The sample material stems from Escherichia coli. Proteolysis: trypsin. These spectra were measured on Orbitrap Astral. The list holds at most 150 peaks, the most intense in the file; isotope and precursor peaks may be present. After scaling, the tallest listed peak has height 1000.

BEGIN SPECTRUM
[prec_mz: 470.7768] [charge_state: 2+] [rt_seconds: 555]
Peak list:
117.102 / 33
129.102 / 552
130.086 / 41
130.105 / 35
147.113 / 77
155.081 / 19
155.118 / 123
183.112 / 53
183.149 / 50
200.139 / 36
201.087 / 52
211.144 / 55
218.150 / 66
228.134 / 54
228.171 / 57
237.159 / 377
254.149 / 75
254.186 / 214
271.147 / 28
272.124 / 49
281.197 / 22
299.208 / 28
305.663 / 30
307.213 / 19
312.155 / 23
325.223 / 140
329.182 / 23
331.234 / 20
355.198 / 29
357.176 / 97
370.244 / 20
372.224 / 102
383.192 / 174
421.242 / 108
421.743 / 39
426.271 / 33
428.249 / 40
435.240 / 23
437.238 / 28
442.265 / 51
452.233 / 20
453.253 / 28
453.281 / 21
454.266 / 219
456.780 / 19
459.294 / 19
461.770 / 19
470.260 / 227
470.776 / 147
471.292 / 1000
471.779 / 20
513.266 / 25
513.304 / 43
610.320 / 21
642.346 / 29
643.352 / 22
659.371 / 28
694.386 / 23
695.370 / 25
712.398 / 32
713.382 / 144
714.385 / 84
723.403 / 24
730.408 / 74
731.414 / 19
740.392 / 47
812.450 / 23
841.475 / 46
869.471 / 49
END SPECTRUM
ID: VKAEAQ(-17.03)IAK (fair, 65%)
Precursor neutral mass: 939.539 Da
Labelled peaks: 147.113: y1 | 218.150: y2 | 331.234: y3 | 442.265: y4 | 513.304: y5 | 642.346: y6 | 713.382: y7 | 841.475: y8 | 421.242: y8²⁺ | 228.171: b2 | 299.208: b3 | 428.249: b4 | 610.320: b6 | 305.663: b6²⁺ | 723.403: b7 | 129.102: y1-H2O | 130.086: y1-NH3 | 200.139: y2-H2O | 695.370: y7-H2O | 211.144: b2-NH3 | 281.197: b3-H2O | 461.770: prec-H2O²⁺ | 470.776: prec²⁺ | 272.124: internal-AEA | 329.182: internal-KAE | 130.105: y1-H2O iso1 | 421.743: y8²⁺ iso1 | 643.352: y6 iso1 | 714.385: y7 iso1